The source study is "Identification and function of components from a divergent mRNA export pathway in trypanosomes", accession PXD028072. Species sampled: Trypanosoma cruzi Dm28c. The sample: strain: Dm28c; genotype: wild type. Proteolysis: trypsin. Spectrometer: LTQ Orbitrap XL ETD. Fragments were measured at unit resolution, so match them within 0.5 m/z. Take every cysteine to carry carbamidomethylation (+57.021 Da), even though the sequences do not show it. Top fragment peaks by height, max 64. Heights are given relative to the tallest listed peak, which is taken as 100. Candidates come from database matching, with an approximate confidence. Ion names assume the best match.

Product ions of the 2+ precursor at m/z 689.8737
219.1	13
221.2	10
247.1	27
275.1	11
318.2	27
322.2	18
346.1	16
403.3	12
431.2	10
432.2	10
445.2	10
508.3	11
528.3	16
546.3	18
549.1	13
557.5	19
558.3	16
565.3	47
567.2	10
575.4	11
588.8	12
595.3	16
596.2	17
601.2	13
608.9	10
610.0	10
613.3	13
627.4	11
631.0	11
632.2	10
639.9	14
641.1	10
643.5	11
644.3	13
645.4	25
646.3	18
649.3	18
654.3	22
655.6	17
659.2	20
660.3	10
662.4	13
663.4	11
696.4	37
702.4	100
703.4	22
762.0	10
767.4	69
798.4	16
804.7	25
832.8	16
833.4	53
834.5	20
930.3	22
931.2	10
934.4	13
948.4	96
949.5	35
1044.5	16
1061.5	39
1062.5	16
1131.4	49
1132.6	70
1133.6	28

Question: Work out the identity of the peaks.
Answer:
219.1 → a2
247.1 → b2
275.1 → y3
318.2 → b3
346.1 → y4
403.3 → a4
431.2 → b4
445.2 → y5
528.3 → b5-H2O
546.3 → b5
627.4 → y7-H2O
645.4 → y7
649.3 → a6
702.4 → y8
703.4 → y8 M+1
833.4 → y9
834.5 → y9 M+1
934.4 → b9
948.4 → y10
949.5 → y10 M+1
1061.5 → y11
1062.5 → y11 M+1
1132.6 → y12
1133.6 → y12 M+1

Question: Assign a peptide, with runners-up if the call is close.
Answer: VFALDMGSLVAGAK (firm)

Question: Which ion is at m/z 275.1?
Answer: You are looking at y3 at m/z 275.1, which corresponds to the last 3 residues (GAK), charge 1+.

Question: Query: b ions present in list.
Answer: b2, b3, b4, b5 and b9.